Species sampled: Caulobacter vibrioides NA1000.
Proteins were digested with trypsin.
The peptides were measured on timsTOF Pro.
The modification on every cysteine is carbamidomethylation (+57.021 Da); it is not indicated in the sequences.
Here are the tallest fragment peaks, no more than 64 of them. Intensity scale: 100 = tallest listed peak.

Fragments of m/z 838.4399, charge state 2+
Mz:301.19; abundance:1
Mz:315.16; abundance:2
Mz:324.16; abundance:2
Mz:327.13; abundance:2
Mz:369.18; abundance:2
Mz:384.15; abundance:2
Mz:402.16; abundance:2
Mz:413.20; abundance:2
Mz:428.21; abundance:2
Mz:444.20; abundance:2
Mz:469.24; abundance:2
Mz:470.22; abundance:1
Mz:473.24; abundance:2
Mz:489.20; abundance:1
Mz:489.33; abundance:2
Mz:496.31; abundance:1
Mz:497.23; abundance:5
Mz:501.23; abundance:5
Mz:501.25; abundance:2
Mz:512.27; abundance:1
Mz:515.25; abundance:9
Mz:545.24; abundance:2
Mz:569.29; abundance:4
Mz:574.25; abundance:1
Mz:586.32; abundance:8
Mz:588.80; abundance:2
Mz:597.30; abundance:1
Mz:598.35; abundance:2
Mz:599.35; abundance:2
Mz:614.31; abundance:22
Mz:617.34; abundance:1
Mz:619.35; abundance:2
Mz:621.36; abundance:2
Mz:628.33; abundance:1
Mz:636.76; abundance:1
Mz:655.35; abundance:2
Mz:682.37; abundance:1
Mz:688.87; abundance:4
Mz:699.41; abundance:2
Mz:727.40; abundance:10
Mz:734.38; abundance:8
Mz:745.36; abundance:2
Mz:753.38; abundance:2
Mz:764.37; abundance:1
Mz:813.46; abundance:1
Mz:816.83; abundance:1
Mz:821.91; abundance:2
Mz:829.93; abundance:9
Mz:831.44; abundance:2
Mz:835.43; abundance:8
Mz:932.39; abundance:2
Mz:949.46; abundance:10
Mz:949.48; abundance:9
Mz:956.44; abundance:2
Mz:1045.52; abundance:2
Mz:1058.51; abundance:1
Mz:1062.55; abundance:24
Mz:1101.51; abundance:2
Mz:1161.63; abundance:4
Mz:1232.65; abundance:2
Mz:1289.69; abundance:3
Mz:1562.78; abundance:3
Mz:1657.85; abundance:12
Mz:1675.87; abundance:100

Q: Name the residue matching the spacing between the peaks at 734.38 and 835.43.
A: The match is threonine (T): gap 101.05, residue mass 101.05.

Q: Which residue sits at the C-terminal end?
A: Arginine, symbol R.

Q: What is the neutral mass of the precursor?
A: 1674.865 Da, i.e. (m/z − 1.00728) × 2.

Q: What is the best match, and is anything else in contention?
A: IGESGAVLNTDMTVIR
Match probability: 0.99

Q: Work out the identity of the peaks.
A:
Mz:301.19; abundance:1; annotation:unknown
Mz:315.16; abundance:2; annotation:unknown
Mz:324.16; abundance:2; annotation:unknown
Mz:327.13; abundance:2; annotation:unknown
Mz:369.18; abundance:2; annotation:b4-H2O
Mz:384.15; abundance:2; annotation:unknown
Mz:402.16; abundance:2; annotation:unknown
Mz:413.20; abundance:2; annotation:unknown
Mz:428.21; abundance:2; annotation:unknown
Mz:444.20; abundance:2; annotation:b5
Mz:469.24; abundance:2; annotation:unknown
Mz:470.22; abundance:1; annotation:unknown
Mz:473.24; abundance:2; annotation:unknown
Mz:489.20; abundance:1; annotation:unknown
Mz:489.33; abundance:2; annotation:unknown
Mz:496.31; abundance:1; annotation:unknown
Mz:497.23; abundance:5; annotation:b6-H2O
Mz:501.23; abundance:5; annotation:unknown
Mz:501.25; abundance:2; annotation:unknown
Mz:512.27; abundance:1; annotation:unknown
Mz:515.25; abundance:9; annotation:b6
Mz:545.24; abundance:2; annotation:unknown
Mz:569.29; abundance:4; annotation:unknown
Mz:574.25; abundance:1; annotation:unknown
Mz:586.32; abundance:8; annotation:a7
Mz:588.80; abundance:2; annotation:unknown
Mz:597.30; abundance:1; annotation:unknown
Mz:598.35; abundance:2; annotation:unknown
Mz:599.35; abundance:2; annotation:unknown
Mz:614.31; abundance:22; annotation:b7
Mz:617.34; abundance:1; annotation:unknown
Mz:619.35; abundance:2; annotation:y5
Mz:621.36; abundance:2; annotation:unknown
Mz:628.33; abundance:1; annotation:unknown
Mz:636.76; abundance:1; annotation:unknown
Mz:655.35; abundance:2; annotation:unknown
Mz:682.37; abundance:1; annotation:unknown
Mz:688.87; abundance:4; annotation:y13^2
Mz:699.41; abundance:2; annotation:unknown
Mz:727.40; abundance:10; annotation:b8
Mz:734.38; abundance:8; annotation:y6
Mz:745.36; abundance:2; annotation:unknown
Mz:753.38; abundance:2; annotation:y14^2
Mz:764.37; abundance:1; annotation:unknown
Mz:813.46; abundance:1; annotation:unknown
Mz:816.83; abundance:1; annotation:unknown
Mz:821.91; abundance:2; annotation:unknown
Mz:829.93; abundance:9; annotation:prec-NH3^2
Mz:831.44; abundance:2; annotation:unknown
Mz:835.43; abundance:8; annotation:y7
Mz:932.39; abundance:2; annotation:unknown
Mz:949.46; abundance:10; annotation:unknown
Mz:949.48; abundance:9; annotation:y8
Mz:956.44; abundance:2; annotation:unknown
Mz:1045.52; abundance:2; annotation:y9-NH3
Mz:1058.51; abundance:1; annotation:unknown
Mz:1062.55; abundance:24; annotation:y9
Mz:1101.51; abundance:2; annotation:unknown
Mz:1161.63; abundance:4; annotation:y10
Mz:1232.65; abundance:2; annotation:y11
Mz:1289.69; abundance:3; annotation:y12
Mz:1562.78; abundance:3; annotation:y15
Mz:1657.85; abundance:12; annotation:unknown
Mz:1675.87; abundance:100; annotation:prec

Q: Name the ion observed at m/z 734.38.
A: The signal at m/z 734.38 corresponds to y6, namely the last 6 residues (DMTVIR), charge 1+.

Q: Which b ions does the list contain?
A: b5, b6, b7 and b8.

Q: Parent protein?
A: DUF599 domain-containing protein (CCNA_01070, A0A0H3C5G8), residues 26 to 41.

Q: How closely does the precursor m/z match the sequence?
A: m/z (calc) = 838.4378; error = +2.5 ppm.